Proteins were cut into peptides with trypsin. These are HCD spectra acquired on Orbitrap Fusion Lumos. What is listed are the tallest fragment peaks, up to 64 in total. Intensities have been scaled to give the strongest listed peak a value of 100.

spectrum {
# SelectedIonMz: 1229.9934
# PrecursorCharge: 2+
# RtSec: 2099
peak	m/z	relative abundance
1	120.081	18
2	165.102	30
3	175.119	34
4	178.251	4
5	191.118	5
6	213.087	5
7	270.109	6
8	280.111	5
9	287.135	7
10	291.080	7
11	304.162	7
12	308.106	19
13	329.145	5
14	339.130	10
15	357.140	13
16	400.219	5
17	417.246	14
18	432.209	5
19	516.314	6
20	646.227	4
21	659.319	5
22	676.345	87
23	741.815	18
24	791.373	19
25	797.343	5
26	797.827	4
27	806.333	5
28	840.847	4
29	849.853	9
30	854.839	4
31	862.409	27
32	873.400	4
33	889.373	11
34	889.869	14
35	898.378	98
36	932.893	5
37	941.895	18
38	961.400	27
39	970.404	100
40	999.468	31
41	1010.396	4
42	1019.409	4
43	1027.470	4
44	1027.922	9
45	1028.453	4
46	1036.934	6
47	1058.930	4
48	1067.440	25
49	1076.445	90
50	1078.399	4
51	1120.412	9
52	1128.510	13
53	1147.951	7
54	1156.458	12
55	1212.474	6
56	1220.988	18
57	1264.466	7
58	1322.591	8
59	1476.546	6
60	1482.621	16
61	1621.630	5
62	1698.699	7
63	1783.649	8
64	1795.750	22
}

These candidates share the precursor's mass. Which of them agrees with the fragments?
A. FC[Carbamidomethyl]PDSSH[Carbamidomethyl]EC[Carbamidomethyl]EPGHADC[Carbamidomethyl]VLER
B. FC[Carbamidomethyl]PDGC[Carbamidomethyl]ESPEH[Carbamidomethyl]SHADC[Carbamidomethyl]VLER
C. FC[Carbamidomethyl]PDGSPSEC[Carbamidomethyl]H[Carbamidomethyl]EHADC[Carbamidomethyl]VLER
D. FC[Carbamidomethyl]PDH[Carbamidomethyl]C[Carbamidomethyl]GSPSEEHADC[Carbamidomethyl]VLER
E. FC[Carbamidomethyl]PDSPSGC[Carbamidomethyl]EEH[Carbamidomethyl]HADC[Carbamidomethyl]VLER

Answer: C

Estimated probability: 0.90
Ions assigned: 970.404: y16^2, 898.378: y14^2, 1076.445: y18^2, 676.345: y5, 175.119: y1, 999.468: y8, 961.400: y16-18^2, 862.409: y7, 1067.440: y18-18^2, 1795.750: y14, 791.373: y6, 308.106: b2, 741.815: y11^2, 941.895: y15^2, 120.081: imm. F, 1220.988: parent-18^2, 1482.621: y11, 889.869: y14-17^2, 417.246: y3, 1128.510: y9, 357.140: internal-PDGS, 1156.458: y19^2, 889.373: y14-18^2, 1027.922: y17^2, 849.853: y13^2, 1783.649: b15, 1322.591: y10, 1147.951: y19-17^2, 1698.699: y13, 304.162: y2, 287.135: y2-17, 270.109: internal-PDG, 516.314: y4, 280.111: a2, 932.893: y15-18^2, 659.319: y5-17, 329.145: internal-GSPS, 400.219: y3-17, 806.333: y12^2, 213.087: internal-PD, 840.847: y13-18^2, 1019.409: y17-17^2, 797.827: y12-17^2, 646.227: b6-18